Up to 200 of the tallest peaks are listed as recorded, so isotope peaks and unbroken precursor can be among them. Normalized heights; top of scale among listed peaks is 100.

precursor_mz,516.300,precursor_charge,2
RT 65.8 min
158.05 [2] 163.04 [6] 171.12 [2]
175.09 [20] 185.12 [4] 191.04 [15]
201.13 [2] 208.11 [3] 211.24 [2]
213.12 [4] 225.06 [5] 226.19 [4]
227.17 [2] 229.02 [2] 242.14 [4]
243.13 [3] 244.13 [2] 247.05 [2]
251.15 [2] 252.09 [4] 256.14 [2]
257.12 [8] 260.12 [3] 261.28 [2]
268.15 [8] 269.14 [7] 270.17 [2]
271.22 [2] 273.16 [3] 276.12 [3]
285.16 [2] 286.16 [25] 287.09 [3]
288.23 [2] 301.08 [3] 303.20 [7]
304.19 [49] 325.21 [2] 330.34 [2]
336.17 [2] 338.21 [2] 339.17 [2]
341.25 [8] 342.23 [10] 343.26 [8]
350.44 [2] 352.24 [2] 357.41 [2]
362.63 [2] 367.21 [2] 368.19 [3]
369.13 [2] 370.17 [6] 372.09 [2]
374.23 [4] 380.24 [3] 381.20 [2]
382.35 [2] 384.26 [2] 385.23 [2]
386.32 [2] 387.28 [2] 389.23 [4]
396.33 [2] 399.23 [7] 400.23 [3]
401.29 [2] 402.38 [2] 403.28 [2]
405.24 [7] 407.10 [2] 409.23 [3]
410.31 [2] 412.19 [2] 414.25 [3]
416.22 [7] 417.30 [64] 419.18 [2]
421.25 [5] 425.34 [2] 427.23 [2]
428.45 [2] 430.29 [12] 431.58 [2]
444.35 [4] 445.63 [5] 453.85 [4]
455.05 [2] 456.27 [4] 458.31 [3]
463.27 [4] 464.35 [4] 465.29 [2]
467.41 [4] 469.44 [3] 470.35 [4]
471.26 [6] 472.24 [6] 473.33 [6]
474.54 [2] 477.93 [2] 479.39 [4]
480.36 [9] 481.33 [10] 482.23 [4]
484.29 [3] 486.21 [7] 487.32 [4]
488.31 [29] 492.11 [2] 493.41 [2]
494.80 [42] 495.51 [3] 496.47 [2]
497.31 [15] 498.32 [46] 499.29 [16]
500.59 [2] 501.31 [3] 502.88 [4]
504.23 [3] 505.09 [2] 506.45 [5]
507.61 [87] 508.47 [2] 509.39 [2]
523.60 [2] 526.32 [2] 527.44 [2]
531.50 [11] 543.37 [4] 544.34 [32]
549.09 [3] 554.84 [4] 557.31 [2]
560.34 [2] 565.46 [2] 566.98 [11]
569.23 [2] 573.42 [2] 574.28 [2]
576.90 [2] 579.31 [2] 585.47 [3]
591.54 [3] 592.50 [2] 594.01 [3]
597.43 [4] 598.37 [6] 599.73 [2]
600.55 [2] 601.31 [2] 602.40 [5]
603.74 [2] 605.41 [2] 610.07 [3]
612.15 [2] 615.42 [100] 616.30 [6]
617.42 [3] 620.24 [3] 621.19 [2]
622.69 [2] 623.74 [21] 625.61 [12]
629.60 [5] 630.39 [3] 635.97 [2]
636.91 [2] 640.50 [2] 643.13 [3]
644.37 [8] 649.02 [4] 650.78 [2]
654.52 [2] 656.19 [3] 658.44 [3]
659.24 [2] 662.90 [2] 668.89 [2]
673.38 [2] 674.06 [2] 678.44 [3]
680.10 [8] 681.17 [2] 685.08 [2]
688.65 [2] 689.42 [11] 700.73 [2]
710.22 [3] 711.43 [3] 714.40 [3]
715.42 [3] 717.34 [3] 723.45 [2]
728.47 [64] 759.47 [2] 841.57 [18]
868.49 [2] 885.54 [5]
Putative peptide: (carb)-FLLANSPVK
Reliability: 0.80
Competing matches: none found
Matched peaks: y6 615.42 | p-18^2+ 507.61 | b3 417.30 | y7 728.47 | b2 304.19 | y5 544.34 | b4 488.31 | b2-18 286.16 | y8 841.57 | b1 191.04 | y4 430.29 | b6 689.42 | y3 343.26 | b3-18 399.23 | y6 iso1 616.30 | b5 602.40 | b8 885.54 | b4-18 470.35

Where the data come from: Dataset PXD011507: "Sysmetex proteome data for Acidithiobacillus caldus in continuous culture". This one is from Acidithiobacillus caldus. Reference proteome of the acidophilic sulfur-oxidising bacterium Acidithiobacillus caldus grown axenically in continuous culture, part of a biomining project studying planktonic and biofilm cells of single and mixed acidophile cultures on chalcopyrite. The sample: strain: DSM 8584; genome: GCF_000175575.2; setting: axenic continuous culture, 38 °C; medium: Mackintosh basal salt medium with 5 mM potassium tetrathionate, pH 2.0. Proteolysis: trypsin. Data were collected with CID fragmentation on LTQ Orbitrap Elite. The fragment scans are low resolution (about ±0.5 m/z).